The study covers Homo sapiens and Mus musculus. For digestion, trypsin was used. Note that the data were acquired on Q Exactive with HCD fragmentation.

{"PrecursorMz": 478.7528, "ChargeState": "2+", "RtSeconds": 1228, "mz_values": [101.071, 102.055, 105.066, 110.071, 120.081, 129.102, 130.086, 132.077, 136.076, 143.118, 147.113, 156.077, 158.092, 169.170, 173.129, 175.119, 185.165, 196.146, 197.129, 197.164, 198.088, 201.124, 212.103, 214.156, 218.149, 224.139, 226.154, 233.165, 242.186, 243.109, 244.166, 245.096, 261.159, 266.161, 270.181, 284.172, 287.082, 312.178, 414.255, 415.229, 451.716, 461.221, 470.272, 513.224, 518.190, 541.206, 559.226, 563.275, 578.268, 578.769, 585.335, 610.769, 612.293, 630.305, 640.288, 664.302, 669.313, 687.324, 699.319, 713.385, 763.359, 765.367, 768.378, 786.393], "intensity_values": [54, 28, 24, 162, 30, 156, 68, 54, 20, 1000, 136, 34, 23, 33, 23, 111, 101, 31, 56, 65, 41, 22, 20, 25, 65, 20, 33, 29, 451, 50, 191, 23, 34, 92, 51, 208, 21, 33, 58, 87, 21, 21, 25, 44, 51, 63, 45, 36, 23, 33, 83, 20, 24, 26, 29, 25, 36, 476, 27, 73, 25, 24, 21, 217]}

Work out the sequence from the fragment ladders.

The precursor ion (m/z 478.7528, charge 2+) has a neutral mass of 955.491 Da.

Series: y; read from: C-terminus; start: water plus a proton (19.018):
y1 147.113: +128.095 = K
y2 284.172: +137.059 = H
y4 470.272: +186.100 = a gap, perhaps S + V
y5 630.305: +160.033 = C(+57.02)
y6 687.324: +57.019 = G
y7 786.393: +99.069 = V
What is left from the last y ion to MH+: 170.11 = L/I with the terminal +57.02

Putting the steps together: (+57.02)-LVGC(+57.02)(186.100 Da)HK. This is not a full sequence. L = Leu or Ile.

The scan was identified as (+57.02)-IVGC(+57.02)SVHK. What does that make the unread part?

186.100 Da is SV, whose residues add up to 186.100.
Peptide mass: 955.491 Da (calculated).

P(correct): 85%
Annotated peaks: 147.113 [y1+]; 284.172 [y2+]; 470.272 [y4+]; 630.305 [y5+]; 687.324 [y6+]; 786.393 [y7+]; 270.181 [b2+]; 129.102 [y1-H2O+]; 130.086 [y1-NH3+]; 266.161 [y2-H2O+]; 612.293 [y5-H2O+]; 669.313 [y6-H2O+]; 768.378 [y7-H2O+]; 143.118 [a1+]; 242.186 [a2+]; 110.071 [imm(H)]